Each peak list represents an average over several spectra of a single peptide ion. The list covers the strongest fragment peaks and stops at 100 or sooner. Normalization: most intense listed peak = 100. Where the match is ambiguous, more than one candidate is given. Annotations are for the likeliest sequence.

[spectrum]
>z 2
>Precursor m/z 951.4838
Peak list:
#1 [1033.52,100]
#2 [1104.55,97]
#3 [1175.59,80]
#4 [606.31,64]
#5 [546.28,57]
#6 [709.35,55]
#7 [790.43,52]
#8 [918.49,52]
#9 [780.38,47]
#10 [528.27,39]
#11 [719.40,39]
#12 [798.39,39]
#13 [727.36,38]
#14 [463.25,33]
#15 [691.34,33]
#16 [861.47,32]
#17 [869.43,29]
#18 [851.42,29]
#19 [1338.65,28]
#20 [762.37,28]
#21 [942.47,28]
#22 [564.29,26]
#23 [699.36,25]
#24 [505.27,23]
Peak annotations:
y5	505.27
y6 +T	606.31
y7 +I	719.40
y8 +A	790.43
y9 +A	861.47
y10 +G	918.49
y11 +N[+0.9840]	1033.52
y12 +A	1104.55
y13 +A	1175.59
y14 +Y	1338.65
b4	463.25
b5 +T	564.29
b6 +Y	727.36
b7 +A	798.39
b8 +A	869.43
b5-H2O	546.28
b6-H2O	709.35
b7-H2O	780.38
b8-H2O	851.42
a6	699.36
precursor-H2O^2+	942.47
Assignment: FTLTTYAAN[+0.9840]GAAITAASTR 0.99
Elemental formula: C83H132N22O29
Matched intensity: 91%
Order not fixed by the main ion series: F1-T4, A15-R19

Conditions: Taxon: Zea mays. Fragmentation = CID.